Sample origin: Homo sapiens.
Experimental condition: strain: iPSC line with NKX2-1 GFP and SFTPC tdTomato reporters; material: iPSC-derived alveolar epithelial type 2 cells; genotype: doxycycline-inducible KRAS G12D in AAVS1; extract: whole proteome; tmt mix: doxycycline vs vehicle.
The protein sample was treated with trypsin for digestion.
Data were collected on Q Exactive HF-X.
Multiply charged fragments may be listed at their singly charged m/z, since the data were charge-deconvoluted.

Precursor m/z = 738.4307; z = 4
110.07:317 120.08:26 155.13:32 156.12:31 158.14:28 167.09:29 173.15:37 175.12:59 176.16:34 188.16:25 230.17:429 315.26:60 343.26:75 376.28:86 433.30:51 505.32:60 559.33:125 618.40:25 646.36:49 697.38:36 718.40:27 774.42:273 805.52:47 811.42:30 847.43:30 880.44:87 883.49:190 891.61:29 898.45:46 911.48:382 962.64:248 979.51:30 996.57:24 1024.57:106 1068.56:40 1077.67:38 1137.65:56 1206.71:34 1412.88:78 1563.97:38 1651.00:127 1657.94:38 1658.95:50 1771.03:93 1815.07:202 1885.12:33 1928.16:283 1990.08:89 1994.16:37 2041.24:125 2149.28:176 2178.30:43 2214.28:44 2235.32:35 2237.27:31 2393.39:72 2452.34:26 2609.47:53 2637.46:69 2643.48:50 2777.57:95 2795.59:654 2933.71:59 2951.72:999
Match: [TMT6plex]-ITDSAGHILYSK[TMT6plex]EDATK[TMT6plex]GK[TMT6plex]
Match confidence: 0.99
Modifications: a TMT 6/10/11-plex tag on the N-terminus, a TMT 6/10/11-plex tag on K12, a TMT 6/10/11-plex tag on K17 and a TMT 6/10/11-plex tag on K19 | Bonds covered: 15 of 18 | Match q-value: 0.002 | Species: Homo sapiens | Neutral mass: 2949.694 Da | Order taken from the database: T2-D3, A5-G6, T16-K17
Matched peaks:
110.07 317 immonium H
120.08 26 none
155.13 32 none
156.12 31 none
158.14 28 none
167.09 29 none
173.15 37 none
175.12 59 none
176.16 34 none
188.16 25 none
230.17 429 whole tag
315.26 60 a1
343.26 75 b1
376.28 86 y1
433.30 51 y2
505.32 60 none
559.33 125 b3
618.40 25 none
646.36 49 b4
697.38 36 none
718.40 27 none
774.42 273 b6
805.52 47 none
811.42 30 none
847.43 30 none
880.44 87 none
883.49 190 a7
891.61 29 y4
898.45 46 none
911.48 382 b7
962.64 248 y5
979.51 30 none
996.57 24 a8
1024.57 106 b8
1068.56 40 none
1077.67 38 y6
1137.65 56 b9
1206.71 34 y7
1412.88 78 none
1563.97 38 y8
1651.00 127 y9
1657.94 38 none
1658.95 50 none
1771.03 93 none
1815.07 202 none
1885.12 33 none
1928.16 283 none
1990.08 89 none
1994.16 37 none
2041.24 125 none
2149.28 176 none
2178.30 43 none
2214.28 44 none
2235.32 35 none
2237.27 31 none
2393.39 72 none
2452.34 26 none
2609.47 53 none
2637.46 69 none
2643.48 50 none
2777.57 95 none
2795.59 654 none
2933.71 59 none
2951.72 999 none